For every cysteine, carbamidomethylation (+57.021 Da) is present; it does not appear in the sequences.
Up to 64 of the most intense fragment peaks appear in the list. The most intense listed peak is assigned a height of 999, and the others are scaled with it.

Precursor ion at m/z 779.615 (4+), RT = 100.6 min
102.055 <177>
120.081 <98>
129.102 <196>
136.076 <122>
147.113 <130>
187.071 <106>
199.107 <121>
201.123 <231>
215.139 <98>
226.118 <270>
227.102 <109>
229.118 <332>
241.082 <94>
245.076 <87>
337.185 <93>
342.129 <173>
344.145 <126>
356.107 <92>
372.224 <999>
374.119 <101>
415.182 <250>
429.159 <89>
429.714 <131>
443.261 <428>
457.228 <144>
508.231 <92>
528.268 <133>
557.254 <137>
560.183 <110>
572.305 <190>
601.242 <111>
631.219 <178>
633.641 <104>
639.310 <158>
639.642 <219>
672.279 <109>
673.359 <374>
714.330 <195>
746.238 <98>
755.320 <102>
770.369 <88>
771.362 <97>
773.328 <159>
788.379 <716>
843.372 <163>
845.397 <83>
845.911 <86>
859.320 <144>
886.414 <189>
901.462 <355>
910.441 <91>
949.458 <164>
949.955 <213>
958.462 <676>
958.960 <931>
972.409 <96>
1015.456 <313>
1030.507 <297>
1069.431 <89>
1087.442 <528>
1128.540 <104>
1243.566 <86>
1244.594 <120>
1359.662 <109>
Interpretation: IDLDAGEEEDIPEDSKDTIEIDTEAPQK (0.98)
Elemental formula: C130H207N31O57 | Calculated mass: 3114.4252 Da | Cleavages seen: 16 of 27 | Residues whose order the peaks leave open: I1-D2, L3-D4, G6-E7, P12-K16, D17-I19, D22-T23, P26-Q27
Fragment assignments:
102.055 <177> [immonium E]
120.081 <98> [n/a]
129.102 <196> [y(1)-H2O]
136.076 <122> [n/a]
147.113 <130> [y(1)]
187.071 <106> [internal-DA]
199.107 <121> [internal-PE-CO]
201.123 <231> [a(2)]
215.139 <98> [internal-TI]
226.118 <270> [internal-PQ]
227.102 <109> [internal-PE]
229.118 <332> [b(2)]
241.082 <94> [n/a]
245.076 <87> [internal-ED]
337.185 <93> [n/a]
342.129 <173> [internal-PED]
344.145 <126> [internal-DLD]
356.107 <92> [internal-EED-H2O]
372.224 <999> [y(3)]
374.119 <101> [internal-EED]
415.182 <250> [internal-DLDA]
429.159 <89> [internal-PEDS]
429.714 <131> [n/a]
443.261 <428> [y(4)]
457.228 <144> [b(4)]
508.231 <92> [n/a]
528.268 <133> [b(5)]
557.254 <137> [internal-PEDSK]
560.183 <110> [n/a]
572.305 <190> [y(5)]
601.242 <111> [n/a]
631.219 <178> [n/a]
633.641 <104> [n/a]
639.310 <158> [y(17)+++]
639.642 <219> [y(17)+++ M+1]
672.279 <109> [internal-PEDSKD]
673.359 <374> [n/a]
714.330 <195> [b(7)]
746.238 <98> [n/a]
755.320 <102> [n/a]
770.369 <88> [y(7)-H2O]
771.362 <97> [n/a]
773.328 <159> [n/a]
788.379 <716> [y(7)]
843.372 <163> [b(8)]
845.397 <83> [n/a]
845.911 <86> [n/a]
859.320 <144> [n/a]
886.414 <189> [n/a]
901.462 <355> [y(8)]
910.441 <91> [n/a]
949.458 <164> [y(17)-H2O++]
949.955 <213> [y(17)-NH3++]
958.462 <676> [y(17)++]
958.960 <931> [y(17)++ M+1]
972.409 <96> [b(9)]
1015.456 <313> [n/a]
1030.507 <297> [y(9)]
1069.431 <89> [b(10)-H2O]
1087.442 <528> [b(10)]
1128.540 <104> [n/a]
1243.566 <86> [n/a]
1244.594 <120> [n/a]
1359.662 <109> [y(12)]

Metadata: The sample originates from Mus musculus. Recorded for this sample: genotype: wild type; material: intestine; extract: integral membrane fraction (carbonate-extracted); time: adult. The protein sample was treated with trypsin for digestion.